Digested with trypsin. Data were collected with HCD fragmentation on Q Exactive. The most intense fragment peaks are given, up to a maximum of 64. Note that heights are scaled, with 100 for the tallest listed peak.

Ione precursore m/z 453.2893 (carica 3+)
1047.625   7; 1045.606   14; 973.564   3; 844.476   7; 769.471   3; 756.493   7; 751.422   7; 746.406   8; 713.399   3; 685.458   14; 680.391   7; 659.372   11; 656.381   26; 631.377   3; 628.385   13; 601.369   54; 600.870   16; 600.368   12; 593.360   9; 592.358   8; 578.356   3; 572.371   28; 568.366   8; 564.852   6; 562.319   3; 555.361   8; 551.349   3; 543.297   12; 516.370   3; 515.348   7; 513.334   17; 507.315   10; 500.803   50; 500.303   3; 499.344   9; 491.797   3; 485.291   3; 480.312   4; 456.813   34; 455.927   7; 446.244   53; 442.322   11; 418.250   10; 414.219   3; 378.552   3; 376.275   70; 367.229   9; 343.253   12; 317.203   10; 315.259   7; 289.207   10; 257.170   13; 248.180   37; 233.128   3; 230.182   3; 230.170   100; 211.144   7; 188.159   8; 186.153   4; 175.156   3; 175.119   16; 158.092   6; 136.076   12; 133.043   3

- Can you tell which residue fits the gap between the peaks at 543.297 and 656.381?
  Gap of 113.084 observed, consistent with residue mass 113.084 for leucine or isoleucine (L/I).

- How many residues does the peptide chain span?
  Residues: 8.

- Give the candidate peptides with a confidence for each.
  [+229.1629]-SEPLIGRK[+229.1629] (99%)

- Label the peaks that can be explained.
  230.170 is whole tag | 376.275 is y1 | 446.244 is b2 | 456.813 is y6^2+ | 572.371 is y3-NH3 | 656.381 is b4 | 685.458 is y4-NH3 | 628.385 is a4 | 543.297 is b3 | 317.203 is b1 | 418.250 is a2 | 289.207 is a1 | 515.348 is y2-NH3 | 491.797 is b7^2+ | 769.471 is b5

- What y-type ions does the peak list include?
  y1 and y6.

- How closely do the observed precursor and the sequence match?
  The calculated m/z equals 453.2904; accordingly, the error equals -2.5 ppm.

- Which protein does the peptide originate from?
  Fibronectin (FN1, P02751), residues 2073 to 2080.